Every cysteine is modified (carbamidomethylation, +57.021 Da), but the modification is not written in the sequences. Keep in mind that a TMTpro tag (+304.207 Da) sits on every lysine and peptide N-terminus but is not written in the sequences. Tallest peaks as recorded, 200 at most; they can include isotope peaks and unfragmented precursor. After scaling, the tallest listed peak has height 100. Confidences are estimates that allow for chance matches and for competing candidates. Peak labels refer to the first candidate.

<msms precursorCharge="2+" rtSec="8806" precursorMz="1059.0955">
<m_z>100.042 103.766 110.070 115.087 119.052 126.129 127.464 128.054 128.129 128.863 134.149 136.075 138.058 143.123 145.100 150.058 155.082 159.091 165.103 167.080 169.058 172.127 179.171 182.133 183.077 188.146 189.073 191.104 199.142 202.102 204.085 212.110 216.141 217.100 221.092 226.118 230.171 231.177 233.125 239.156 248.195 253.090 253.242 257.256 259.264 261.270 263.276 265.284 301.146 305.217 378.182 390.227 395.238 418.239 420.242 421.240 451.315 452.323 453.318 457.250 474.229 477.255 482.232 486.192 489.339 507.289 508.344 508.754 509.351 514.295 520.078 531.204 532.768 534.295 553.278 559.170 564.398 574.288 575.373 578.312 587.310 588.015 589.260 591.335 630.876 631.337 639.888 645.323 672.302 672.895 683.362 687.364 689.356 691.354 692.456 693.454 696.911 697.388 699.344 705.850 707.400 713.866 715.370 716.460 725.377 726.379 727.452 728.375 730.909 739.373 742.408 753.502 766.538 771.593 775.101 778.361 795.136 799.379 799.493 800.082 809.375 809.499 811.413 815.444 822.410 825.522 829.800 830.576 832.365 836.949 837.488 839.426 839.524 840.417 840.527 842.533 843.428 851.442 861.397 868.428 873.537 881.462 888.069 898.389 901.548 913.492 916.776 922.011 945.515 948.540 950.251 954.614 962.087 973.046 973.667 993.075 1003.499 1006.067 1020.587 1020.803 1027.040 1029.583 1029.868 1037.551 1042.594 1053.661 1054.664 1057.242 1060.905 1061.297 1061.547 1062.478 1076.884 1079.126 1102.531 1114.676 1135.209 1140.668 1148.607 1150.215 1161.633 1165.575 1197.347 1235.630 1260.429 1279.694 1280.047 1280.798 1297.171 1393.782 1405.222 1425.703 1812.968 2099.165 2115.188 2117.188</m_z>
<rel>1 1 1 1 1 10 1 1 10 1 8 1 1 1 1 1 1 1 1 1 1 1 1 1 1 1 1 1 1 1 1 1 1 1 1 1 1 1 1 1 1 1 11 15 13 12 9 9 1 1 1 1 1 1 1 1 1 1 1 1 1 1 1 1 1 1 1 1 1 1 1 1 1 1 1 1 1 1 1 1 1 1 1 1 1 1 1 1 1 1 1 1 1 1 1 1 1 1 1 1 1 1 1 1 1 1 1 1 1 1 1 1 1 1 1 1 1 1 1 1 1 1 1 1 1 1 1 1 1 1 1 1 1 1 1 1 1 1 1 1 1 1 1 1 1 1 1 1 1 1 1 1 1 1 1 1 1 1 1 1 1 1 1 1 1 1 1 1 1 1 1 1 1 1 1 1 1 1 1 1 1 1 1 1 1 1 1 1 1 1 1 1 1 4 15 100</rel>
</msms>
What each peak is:
* 126.129 = tag reporter
* 128.129 = tag reporter
* 134.149 = tag reporter
* 305.217 = intact tag
* 420.242 = b1+
* 451.315 = y1+
* 477.255 = b2+
* 564.398 = y2+
* 578.312 = b3+
* 630.876 = y8-H2O++
* 639.888 = y8++
* 692.456 = y3+
* 693.454 = y3+ 13C
* 696.911 = y9++
* 697.388 = a4+
* 725.377 = b4+
* 726.379 = b4+ 13C
* 822.410 = b5-NH3+
* 839.426 = b5+
* 839.524 = y4+
* 840.527 = y4+ 13C
* 1053.661 = y6+
* 1054.664 = y6+ 13C
* 1165.575 = b8+
* 2117.188 = precursor+
Possible sequences: {"DGTFNPQTIFQIK": "toss-up"}
Precursor neutral mass: 2116.176 Da

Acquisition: Organism(s): Cricetulus griseus. Digestion was done with trypsin. The peptides were measured on timsTOF Pro.